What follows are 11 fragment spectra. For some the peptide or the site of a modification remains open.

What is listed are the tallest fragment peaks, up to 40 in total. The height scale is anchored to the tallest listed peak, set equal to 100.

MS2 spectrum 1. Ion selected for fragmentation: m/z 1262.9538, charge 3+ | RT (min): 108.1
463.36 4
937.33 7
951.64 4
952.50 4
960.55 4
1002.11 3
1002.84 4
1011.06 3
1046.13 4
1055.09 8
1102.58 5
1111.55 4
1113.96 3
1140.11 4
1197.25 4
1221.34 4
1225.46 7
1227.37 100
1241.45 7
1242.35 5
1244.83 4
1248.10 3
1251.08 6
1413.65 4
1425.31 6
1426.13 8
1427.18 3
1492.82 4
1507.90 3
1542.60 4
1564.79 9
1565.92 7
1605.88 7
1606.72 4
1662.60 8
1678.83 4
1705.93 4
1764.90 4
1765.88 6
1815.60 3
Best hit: (tmt)-ESESC(cam)DC(cam)LQGFQLTHSLGGGTGSGMGTLLISK(tmt) via the M+1 peak (0.85); alternatively none of these (0.15)
Modifications: a TMT 6/10/11-plex tag on the N-terminus, carbamidomethylation on C5, carbamidomethylation on C7 and a TMT 6/10/11-plex tag on K32 | Measured neutral mass: 3785.840 Da (M+1 peak)
Annotated peaks: 463.36 y2; 960.55 y7; 1507.90 y14; 1564.79 y15; 1764.90 y17; 951.64 y18(2+); 1002.11 y19(2+); 1425.31 y26(2+); 937.33 b6; 1542.60 b11; 1055.09 b16(2+); 1111.55 b17(2+); 1140.11 b18(2+); 1197.25 b20(2+); 1413.65 b25(2+); 1492.82 b27(2+); 1605.88 b29(2+); 1765.88 b13-H2O; 1102.58 b17-H2O(2+); 1565.92 y15 isotope

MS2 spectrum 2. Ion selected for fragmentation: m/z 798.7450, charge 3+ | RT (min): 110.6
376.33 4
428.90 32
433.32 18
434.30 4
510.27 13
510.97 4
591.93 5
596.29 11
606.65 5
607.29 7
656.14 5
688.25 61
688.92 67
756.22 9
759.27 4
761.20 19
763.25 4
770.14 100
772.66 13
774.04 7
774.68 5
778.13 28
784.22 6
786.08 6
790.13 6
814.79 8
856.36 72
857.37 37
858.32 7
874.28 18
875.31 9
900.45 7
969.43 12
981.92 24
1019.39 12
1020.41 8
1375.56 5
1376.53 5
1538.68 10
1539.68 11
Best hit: (tmt)-GGYYGFPLQYYPYYGK(tmt) (0.99)
Modifications: a TMT 6/10/11-plex tag on the N-terminus and a TMT 6/10/11-plex tag on K16 | From protein: Sodium/potassium-transporting ATPase subunit beta-1 (Atp1b1, P14094) | Measured neutral mass: 2393.213 Da | Cleavage: one end was not made by the enzyme
Annotated peaks: 376.33 y1; 433.32 y2; 596.29 y3; 759.27 y4; 856.36 y5; 428.90 y5(2+); 1019.39 y6; 510.27 y6(2+); 591.93 y7(2+); 656.14 y8(2+); 874.28 b6; 606.65 b9(2+); 1375.56 b10; 688.25 b10(2+); 1538.68 b11; 770.14 b11(2+); 981.92 b14(2+); 761.20 y10(2+) or b11-H2O(2+); 434.30 y2 isotope; 857.37 y5 isotope; 875.31 b6 isotope; 1020.41 y6 isotope; 1376.53 b10 isotope; 1539.68 b11 isotope

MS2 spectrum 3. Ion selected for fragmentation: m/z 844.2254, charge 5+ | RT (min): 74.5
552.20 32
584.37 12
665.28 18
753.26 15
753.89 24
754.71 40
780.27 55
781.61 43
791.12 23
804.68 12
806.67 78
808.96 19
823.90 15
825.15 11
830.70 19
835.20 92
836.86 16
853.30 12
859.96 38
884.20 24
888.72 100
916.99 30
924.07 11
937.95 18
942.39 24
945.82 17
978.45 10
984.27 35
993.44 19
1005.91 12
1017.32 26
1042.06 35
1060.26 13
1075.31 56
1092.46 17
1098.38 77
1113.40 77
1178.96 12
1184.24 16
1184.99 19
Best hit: (tmt)-SC(cam)C(cam)TSVNEVIC(cam)HGIPDRRPLQEGDIVNVDITLYR via the M+2 peak (0.90)
Modifications: a TMT 6/10/11-plex tag on the N-terminus, carbamidomethylation on C2, carbamidomethylation on C3 and carbamidomethylation on C11 | Measured neutral mass: 4216.091 Da (M+2 peak)
Annotated peaks: 552.20 y4; 665.28 y5; 780.27 y6; 993.44 y8; 1092.46 y9; 753.89 y13(2+); 1184.99 y20(2+); 825.15 b5; 924.07 b14(2+); 1042.06 b25(3+)

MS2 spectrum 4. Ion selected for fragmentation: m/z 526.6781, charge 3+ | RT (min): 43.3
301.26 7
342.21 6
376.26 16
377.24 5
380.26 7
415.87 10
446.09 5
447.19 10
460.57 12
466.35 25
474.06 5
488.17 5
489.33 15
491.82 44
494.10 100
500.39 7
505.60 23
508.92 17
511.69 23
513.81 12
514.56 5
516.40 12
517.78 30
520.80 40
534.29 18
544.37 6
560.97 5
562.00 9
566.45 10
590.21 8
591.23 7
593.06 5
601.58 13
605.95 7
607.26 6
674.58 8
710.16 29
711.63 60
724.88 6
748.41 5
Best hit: (tmt)-K(tmt)ATATISAK(tmt) (0.99)
Modifications: a TMT 6/10/11-plex tag on the N-terminus, a TMT 6/10/11-plex tag on K1 and a TMT 6/10/11-plex tag on K9 | From protein: WW domain-binding protein 11 (Wbp11, Q923D5) | Measured neutral mass: 1577.012 Da
Annotated peaks: 376.26 y1; 447.19 y2; 534.29 y3; 748.41 y5; 380.26 b3(2+); 415.87 b4(2+); 466.35 b5(2+); 566.45 b7(2+); 513.81 b6-H2O(2+); 520.80 precursor-H2O(3+); 377.24 y1 isotope

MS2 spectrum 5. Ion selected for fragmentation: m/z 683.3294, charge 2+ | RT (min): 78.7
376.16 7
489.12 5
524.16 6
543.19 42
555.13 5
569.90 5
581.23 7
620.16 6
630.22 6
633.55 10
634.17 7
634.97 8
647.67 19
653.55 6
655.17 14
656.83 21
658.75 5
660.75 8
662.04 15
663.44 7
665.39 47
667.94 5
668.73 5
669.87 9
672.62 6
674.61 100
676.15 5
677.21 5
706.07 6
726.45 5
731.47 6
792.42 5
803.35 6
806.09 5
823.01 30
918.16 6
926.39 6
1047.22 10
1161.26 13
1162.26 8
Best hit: (tmt)-ELAPYDENW (0.99)
Modifications: a TMT 6/10/11-plex tag on the N-terminus | From protein: Small ribosomal subunit protein eS19 (Rps19, Q9CZX8) | Measured neutral mass: 1364.644 Da | Cleavage: one end was not made by the enzyme
Annotated peaks: 823.01 y6; 543.19 b3; 803.35 b5; 918.16 b6; 1047.22 b7; 1161.26 b8; 806.09 y6-NH3; 1162.26 b8 isotope

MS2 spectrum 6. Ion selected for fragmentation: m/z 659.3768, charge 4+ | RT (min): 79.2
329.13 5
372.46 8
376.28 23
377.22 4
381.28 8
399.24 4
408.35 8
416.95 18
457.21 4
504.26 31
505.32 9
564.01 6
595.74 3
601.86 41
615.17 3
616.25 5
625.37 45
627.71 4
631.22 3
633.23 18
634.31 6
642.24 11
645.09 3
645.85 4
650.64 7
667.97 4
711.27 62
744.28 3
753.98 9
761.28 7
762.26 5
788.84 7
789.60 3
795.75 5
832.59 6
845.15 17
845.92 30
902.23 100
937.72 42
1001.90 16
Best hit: (tmt)-GLGAVILVHAEN(deam)GDLIAQEQK(tmt) (0.70); alternatively none of these (0.30)
Measured neutral mass: 2633.478 Da
Annotated peaks: 376.28 y1; 504.26 y2; 633.23 y3; 761.28 y4; 381.28 y4(2+); 832.59 y5; 416.95 y5(2+); 457.21 b3; 788.84 b14(2+); 845.92 b15(2+); 902.23 b16(2+); 937.72 b17(2+); 1001.90 b18(2+); 744.28 y4-NH3; 377.22 y1 isotope; 505.32 y2 isotope; 634.31 y3 isotope

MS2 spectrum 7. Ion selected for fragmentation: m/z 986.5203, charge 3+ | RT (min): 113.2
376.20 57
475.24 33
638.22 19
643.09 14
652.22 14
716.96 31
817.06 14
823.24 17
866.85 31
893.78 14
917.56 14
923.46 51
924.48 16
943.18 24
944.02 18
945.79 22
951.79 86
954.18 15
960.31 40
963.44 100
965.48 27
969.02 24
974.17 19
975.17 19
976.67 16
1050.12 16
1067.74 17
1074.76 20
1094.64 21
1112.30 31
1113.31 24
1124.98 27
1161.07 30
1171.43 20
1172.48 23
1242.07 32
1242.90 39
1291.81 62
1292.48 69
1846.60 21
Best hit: (tmt)-PLIVQYEVNFQNGIEC(cam)GGAYVK(tmt) via the M+1 peak (0.65); alternatively (tmt)-PLIVQYEVNFQDGIDC(cam)GGAYIK(tmt) (0.20); alternatively none of these (0.15)
The evidence is split between these peptides.
Measured neutral mass: 2956.539 Da (M+1 peak)
Annotated peaks, assuming the first: 376.20 y1; 475.24 y2; 638.22 y3; 823.24 y6; 1112.30 y8; 893.78 y14(2+); 652.22 b4; 1171.43 b8; 643.09 b9(2+); 716.96 b10(2+); 866.85 b13(2+); 923.46 b14(2+); 1067.74 b16(2+); 1124.98 b18(2+); 1242.07 b20(2+); 943.18 b6 or y15(2+); 1113.31 y8 isotope

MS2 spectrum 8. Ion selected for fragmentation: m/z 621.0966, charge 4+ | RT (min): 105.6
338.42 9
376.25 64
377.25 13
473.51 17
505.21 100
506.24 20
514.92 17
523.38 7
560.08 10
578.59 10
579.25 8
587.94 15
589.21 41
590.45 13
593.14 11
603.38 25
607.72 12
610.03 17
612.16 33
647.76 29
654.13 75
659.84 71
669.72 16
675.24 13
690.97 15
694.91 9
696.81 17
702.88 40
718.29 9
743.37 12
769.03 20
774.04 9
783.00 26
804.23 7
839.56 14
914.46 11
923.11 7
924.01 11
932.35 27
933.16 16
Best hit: (tmt)-VLFPGN(deam)STQYNILEGLEK(tmt) (0.85); alternatively none of these (0.15)
Modifications: a TMT 6/10/11-plex tag on the N-terminus, deamidation on N6 and a TMT 6/10/11-plex tag on K18 | From protein: Microtubule-associated protein 1B (Map1b, P14873) | Measured neutral mass: 2480.357 Da
Annotated peaks: 376.25 y1; 505.21 y2; 675.24 y4; 804.23 y5; 654.13 y9(2+); 718.29 y10(2+); 769.03 y11(2+); 589.21 b3; 743.37 b5; 587.94 b9(2+); 669.72 b10(2+); 783.00 b12(2+); 839.56 b13(2+); 932.35 b15(2+); 774.04 b12-H2O(2+); 377.25 y1 isotope; 506.24 y2 isotope

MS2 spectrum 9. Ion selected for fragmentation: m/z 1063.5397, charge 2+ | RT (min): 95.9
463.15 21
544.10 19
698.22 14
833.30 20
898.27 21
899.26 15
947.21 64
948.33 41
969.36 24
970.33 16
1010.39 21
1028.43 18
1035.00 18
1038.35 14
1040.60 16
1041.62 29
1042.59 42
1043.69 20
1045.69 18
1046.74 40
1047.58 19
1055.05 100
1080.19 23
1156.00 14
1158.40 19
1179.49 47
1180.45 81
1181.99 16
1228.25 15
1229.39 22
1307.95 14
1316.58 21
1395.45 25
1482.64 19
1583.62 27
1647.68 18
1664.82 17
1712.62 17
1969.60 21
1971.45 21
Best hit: (tmt)-GQETSTNPIASIFAW(diox)SR (0.35); alternatively none of these (0.65)
Measured neutral mass: 2125.065 Da
Annotated peaks: 698.22 y5; 898.27 y7; 969.36 y8; 1179.49 y10; 544.10 b3; 833.30 b6; 947.21 b7; 463.15 y3-NH3; 899.26 y7 isotope; 948.33 b7 isotope; 970.33 y8 isotope

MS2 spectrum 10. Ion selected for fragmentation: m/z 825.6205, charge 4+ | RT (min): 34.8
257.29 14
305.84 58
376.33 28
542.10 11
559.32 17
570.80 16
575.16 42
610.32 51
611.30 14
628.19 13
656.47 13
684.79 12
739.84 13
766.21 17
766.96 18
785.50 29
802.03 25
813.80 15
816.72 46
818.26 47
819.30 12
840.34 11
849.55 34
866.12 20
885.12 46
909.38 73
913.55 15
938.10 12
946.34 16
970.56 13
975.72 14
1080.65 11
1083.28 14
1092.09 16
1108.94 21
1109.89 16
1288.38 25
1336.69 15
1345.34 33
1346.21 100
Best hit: (tmt)-TEN(deam)AGDQHGGGGGGGSGAAGGGGGENYDDPHK(tmt) (0.95)
Modifications: a TMT 6/10/11-plex tag on the N-terminus, deamidation on N3 and a TMT 6/10/11-plex tag on K32 | From protein: Heterogeneous nuclear ribonucleoprotein L (Hnrnpl, Q8R081) | Measured neutral mass: 3298.453 Da
Annotated peaks: 376.33 y1; 257.29 y2(2+); 610.32 y3; 305.84 y3(2+); 840.34 y5; 559.32 y7(2+); 766.21 y13(2+); 802.03 y14(2+); 866.12 y16(2+); 909.38 y17(2+); 938.10 y18(2+); 1080.65 y23(2+); 1108.94 y24(2+); 739.84 y24(3+); 575.16 b3; 818.26 b6; 946.34 b7; 542.10 b8(2+); 570.80 b9(2+); 656.47 b12(2+); 684.79 b13(2+); 813.80 b17(2+); 849.55 b18(2+); 885.12 b19(2+); 913.55 b20(2+); 970.56 b22(2+); 1092.09 b25(2+); 1288.38 b28(2+); 1345.34 b29(2+); 975.72 b31(3+); 1336.69 b29-H2O(2+); 628.19 b4-H2O or b11(2+); 785.50 b16(2+) or y25(3+); 611.30 y3 isotope; 819.30 b6 isotope

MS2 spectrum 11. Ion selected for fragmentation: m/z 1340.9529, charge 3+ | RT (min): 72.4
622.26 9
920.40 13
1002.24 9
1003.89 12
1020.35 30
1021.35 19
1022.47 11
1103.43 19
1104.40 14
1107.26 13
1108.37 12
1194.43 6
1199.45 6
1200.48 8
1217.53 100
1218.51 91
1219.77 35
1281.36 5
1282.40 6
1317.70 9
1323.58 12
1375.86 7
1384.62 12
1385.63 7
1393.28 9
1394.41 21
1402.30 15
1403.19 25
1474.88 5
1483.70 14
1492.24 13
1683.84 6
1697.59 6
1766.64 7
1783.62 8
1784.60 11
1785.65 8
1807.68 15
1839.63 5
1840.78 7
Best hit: (tmt)-SLTGQNTATNPPGLTGVGFSSSSSSSSSSSPSNENATSNS via the M+1 peak (0.55); alternatively none of these (0.45)
Measured neutral mass: 4019.837 Da (M+1 peak)
Annotated peaks: 1020.35 y10; 1107.26 y11; 1194.43 y12; 1281.36 y13; 1103.43 b9; 1217.53 b10; 1199.45 b10-H2O; 1200.48 b10-NH3; 1317.70 b26-H2O(2+); 1002.24 y10-H2O or b8; 1021.35 y10 isotope; 1104.40 b9 isotope; 1218.51 b10 isotope

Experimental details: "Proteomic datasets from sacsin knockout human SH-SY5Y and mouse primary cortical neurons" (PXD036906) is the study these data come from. This sample is of Mus musculus origin. enzyme=trypsin. Fragmentation was carried out by CID. Fragment tolerance: 0.5 m/z.